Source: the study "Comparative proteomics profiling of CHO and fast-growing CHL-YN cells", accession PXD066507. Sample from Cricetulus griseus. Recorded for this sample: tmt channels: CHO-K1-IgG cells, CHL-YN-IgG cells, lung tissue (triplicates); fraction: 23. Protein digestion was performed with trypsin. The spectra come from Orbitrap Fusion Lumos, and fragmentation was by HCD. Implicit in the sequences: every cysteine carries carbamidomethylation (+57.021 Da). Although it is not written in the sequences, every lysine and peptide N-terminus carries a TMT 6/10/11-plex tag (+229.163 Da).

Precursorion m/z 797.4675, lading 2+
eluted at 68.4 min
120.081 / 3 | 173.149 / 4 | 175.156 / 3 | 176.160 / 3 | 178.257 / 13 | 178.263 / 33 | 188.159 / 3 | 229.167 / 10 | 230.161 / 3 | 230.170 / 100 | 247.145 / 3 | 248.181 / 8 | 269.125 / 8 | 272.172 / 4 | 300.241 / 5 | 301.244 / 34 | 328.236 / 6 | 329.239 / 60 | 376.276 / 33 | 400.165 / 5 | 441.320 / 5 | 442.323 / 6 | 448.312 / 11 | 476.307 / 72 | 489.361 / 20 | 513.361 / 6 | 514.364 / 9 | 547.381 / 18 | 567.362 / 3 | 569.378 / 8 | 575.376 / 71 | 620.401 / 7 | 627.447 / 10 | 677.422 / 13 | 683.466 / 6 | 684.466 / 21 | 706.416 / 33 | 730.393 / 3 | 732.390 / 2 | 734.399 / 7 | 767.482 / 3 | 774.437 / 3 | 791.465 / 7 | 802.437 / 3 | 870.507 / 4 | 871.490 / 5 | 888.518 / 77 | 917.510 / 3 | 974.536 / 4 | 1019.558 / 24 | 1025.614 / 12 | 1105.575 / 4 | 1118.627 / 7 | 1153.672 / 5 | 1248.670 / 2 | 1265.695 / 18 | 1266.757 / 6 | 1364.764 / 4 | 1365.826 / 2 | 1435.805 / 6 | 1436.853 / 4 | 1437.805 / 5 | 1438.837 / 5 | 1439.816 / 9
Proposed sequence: VFVMPNGMLK - high
PTMs: only the fixed ones
Elemental formula: C68[13C]8H126N14[15N]2O16S2
Precursor neutral mass: 1592.920 Da
Order not shown by the fragments: none
Explained peaks: 230.170 -> whole tag, 888.518 -> y6, 476.307 -> b2, 575.376 -> b3, 329.239 -> b1, 301.244 -> a1, 376.276 -> y1, 706.416 -> b4, 1019.558 -> y7, 489.361 -> y2, 547.381 -> a3, 1265.695 -> y9, 677.422 -> y4, 448.312 -> a2, 269.125 -> int PNG, 620.401 -> y3, 1118.627 -> y8, 791.465 -> y5, 871.490 -> y6-NH3, 400.165 -> int MPNG, 974.536 -> b7, 1105.575 -> b8, 917.510 -> b6, 120.081 -> imm. F, 774.437 -> y5-NH3, 247.145 -> int FV, 1248.670 -> y9-NH3